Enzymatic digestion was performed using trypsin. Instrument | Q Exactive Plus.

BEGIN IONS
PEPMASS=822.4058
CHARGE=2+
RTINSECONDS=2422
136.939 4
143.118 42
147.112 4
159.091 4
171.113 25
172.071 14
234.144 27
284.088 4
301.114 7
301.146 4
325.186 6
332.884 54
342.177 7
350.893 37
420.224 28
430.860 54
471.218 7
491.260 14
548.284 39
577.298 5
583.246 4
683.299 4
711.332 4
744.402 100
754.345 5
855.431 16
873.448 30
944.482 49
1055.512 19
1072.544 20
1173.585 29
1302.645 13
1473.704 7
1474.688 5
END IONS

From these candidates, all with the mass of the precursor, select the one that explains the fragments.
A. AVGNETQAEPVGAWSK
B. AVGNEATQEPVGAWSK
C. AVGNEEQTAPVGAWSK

Answer: A
Count the b and y ions that match: 15 for A, 13 for B and 12 for C.

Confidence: confident
Fragment ions: 143.118 (a(2)), 147.112 (y(1)), 159.091 (imm. W), 171.113 (b(2)), 172.071 (internal GN), 234.144 (y(2)), 301.114 (internal GNE), 325.186 (internal PVGA), 342.177 (b(4)), 420.224 (y(3)), 471.218 (b(5)), 491.260 (y(4)), 548.284 (y(5)), 683.299 (b(7)-NH3), 744.402 (y(7)), 754.345 (b(8)-NH3), 855.431 (y(8)-H2O), 873.448 (y(8)), 944.482 (y(9)), 1055.512 (y(10)-NH3), 1072.544 (y(10)), 1173.585 (y(11)), 1302.645 (y(12)), 1473.704 (y(14))